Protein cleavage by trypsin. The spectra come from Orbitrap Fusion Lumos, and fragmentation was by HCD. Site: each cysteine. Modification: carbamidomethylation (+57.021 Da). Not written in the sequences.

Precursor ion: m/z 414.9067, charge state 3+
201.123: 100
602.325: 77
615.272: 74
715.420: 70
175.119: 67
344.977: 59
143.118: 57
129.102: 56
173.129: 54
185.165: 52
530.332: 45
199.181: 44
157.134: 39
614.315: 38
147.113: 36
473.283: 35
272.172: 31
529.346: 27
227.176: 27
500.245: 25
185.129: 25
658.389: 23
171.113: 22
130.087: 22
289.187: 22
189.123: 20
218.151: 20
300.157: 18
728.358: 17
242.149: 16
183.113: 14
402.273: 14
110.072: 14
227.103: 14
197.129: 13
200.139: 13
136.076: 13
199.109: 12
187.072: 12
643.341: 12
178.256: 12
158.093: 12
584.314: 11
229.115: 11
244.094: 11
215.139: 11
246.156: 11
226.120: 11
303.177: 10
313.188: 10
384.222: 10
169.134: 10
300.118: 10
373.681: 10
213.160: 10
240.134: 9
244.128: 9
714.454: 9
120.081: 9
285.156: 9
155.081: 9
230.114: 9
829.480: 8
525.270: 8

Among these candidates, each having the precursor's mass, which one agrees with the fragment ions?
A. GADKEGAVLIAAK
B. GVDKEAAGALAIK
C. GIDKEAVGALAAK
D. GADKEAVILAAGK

C (GIDKEAVGALAAK).

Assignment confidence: 0.99
Peak assignments:
201.123	y2-NH3
143.118	a2
129.102	y1-H2O
530.332	y6
614.315	b6
147.113	y1
171.113	b2
130.087	y1-NH3
289.187	y3
218.151	y2
300.157	int EAV
242.149	int GAL
402.273	y4
200.139	y2-H2O
199.109	b4-NH3++
313.188	int GALA
829.480	y9
525.270	b5-H2O